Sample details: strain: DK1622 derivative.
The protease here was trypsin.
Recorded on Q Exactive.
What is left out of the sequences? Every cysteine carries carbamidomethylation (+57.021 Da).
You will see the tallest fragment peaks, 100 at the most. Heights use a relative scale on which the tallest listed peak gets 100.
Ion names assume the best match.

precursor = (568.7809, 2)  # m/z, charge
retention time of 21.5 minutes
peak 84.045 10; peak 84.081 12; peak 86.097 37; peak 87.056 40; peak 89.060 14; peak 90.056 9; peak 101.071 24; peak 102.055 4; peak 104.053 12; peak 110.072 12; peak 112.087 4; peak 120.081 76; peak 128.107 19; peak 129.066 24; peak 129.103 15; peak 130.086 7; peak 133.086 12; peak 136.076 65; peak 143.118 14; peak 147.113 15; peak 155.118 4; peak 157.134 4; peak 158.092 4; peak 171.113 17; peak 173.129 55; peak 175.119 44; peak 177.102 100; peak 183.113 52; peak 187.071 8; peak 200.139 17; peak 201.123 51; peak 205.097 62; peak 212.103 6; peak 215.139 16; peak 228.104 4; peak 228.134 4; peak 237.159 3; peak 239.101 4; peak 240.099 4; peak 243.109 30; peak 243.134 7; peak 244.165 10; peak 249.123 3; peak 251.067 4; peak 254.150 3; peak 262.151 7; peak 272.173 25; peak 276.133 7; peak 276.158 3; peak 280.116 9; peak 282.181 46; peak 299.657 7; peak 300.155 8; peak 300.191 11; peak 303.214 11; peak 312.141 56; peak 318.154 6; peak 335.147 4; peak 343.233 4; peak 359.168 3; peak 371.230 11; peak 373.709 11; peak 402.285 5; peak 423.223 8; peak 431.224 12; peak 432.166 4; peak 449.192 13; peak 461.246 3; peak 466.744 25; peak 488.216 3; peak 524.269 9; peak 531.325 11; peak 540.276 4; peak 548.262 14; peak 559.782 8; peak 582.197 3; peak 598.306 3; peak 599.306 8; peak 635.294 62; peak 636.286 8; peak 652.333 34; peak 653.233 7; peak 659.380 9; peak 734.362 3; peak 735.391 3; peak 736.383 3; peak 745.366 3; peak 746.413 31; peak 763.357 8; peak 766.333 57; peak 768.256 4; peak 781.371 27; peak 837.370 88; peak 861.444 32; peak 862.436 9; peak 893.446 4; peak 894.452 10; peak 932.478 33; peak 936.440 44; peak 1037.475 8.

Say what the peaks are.
| m/z | ion |
|---|---|
| 175.12 | y1 |
| 335.15 | y2 |
| 449.19 | y3 |
| 548.26 | y4 |
| 635.29 | y5 |
| 318.15 | y5(2+) |
| 766.33 | y6 |
| 837.37 | y7 |
| 936.44 | y8 |
| 201.12 | b2 |
| 300.19 | b3 |
| 371.23 | b4 |
| 158.09 | y1-NH3 |
| 432.17 | y3-NH3 |
| 183.11 | b2-H2O |
| 282.18 | b3-H2O |
| 173.13 | a2 |
| 343.23 | a4 |
| 87.06 | imm(N) |
| 104.05 | imm(M) |
| 112.09 | imm(R-NH3) |

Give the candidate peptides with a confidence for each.
VTVAMSVNCR
Assignment confidence: 99%

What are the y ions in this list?
y1, y2, y3, y4, y5, y6, y7 and y8.

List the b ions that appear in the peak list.
b2, b3 and b4.

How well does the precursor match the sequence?
Theory gives m/z 568.7812; the error is then -0.5 ppm.